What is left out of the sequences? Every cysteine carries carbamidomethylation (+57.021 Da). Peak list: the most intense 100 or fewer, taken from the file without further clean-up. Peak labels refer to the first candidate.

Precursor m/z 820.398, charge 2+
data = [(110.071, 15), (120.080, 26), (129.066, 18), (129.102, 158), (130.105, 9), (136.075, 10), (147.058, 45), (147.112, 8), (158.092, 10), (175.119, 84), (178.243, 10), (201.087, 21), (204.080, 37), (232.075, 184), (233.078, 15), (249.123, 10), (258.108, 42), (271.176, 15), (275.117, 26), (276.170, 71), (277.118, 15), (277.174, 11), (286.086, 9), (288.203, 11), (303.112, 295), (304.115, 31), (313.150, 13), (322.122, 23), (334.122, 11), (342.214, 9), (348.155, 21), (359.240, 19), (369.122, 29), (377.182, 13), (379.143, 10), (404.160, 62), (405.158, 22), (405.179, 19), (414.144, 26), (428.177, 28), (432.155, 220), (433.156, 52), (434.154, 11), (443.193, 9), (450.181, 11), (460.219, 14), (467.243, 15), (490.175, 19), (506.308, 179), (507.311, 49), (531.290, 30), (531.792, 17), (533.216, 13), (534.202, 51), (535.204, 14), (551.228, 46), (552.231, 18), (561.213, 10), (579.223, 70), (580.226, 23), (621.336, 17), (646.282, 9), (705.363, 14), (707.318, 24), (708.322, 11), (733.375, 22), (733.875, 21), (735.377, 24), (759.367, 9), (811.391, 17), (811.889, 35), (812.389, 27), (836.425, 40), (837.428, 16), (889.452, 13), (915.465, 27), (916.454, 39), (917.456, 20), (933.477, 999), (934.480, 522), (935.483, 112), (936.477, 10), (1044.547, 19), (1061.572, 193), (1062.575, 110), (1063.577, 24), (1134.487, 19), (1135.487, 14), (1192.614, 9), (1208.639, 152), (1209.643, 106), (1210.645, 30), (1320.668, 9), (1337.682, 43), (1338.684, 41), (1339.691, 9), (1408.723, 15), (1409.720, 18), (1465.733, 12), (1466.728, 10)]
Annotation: 120.080 F immonium, 129.066 internal GA, 147.058 a1, 158.092 y1-17, 175.119 y1, 201.087 internal AE, 204.080 a2, 232.075 b2, 233.078 b2 iso1, 249.123 internal EF-28, 258.108 internal GAE, 271.176 y2-17, 275.117 a3, 276.170 internal FK, 277.118 internal EF, 277.174 internal FK iso1, 288.203 y2, 303.112 b3, 304.115 b3 iso1, 313.150 internal PTN, 342.214 y3-17, 348.155 internal AEF, 359.240 y3, 404.160 a4, 405.179 internal GAEF, 414.144 b4-18, 428.177 internal PTND, 432.155 b4, 433.156 b4 iso1, 467.243 y8^2, 506.308 y4, 507.311 y4 iso1, 531.290 y9^2, 531.792 y9^2 iso1, 551.228 a5, 552.231 a5 iso1, 561.213 b5-18, 579.223 b5, 580.226 b5 iso1, 621.336 y5, 646.282 internal PTNDFA, 707.318 b6, 708.322 b6 iso1, 733.375 y13^2, 733.875 y13^2 iso1, 735.377 y6, 811.391 parent-18^2, 811.889 parent-17^2, 812.389 parent-17^2 iso1, 836.425 y7, 837.428 y7 iso1, 915.465 y8-18, 916.454 y8-17, 917.456 y8-17 iso1, 933.477 y8, 934.480 y8 iso1, 935.483 y8 iso2, 1044.547 y9-17, 1061.572 y9, 1062.575 y9 iso1, 1063.577 y9 iso2, 1134.487 b10, 1135.487 b10 iso1, 1208.639 y10, 1209.643 y10 iso1, 1210.645 y10 iso2, 1320.668 y11-17, 1337.682 y11, 1338.684 y11 iso1, 1339.691 y11 iso2, 1408.723 y12, 1409.720 y12 iso1, 1465.733 y13, 1466.728 y13 iso1
Proposed peptide: (carb)-MGAEFKPTNDFALR
Estimated confidence: 85%
Also possible: anything else (15%)
Molecular formula: C72H110N20O22S; Bonds covered: 13 of 13; Source protein: Hemin receptor (CTM53_00270, A0AAJ3VD80); Observed mass: 1638.781 Da

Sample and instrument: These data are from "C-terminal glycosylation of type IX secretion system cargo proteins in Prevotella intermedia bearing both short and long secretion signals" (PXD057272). Species of origin: Prevotella intermedia ATCC 25611 = DSM 20706. Conditions of this sample: strain: ATCC 25611; medium: brain-heart infusion and tryptic soy broth with hemin, vitamin K and cysteine; time: 24 h growth. Digestion was done with trypsin. Tandem mass spectra were obtained on Orbitrap Fusion Lumos.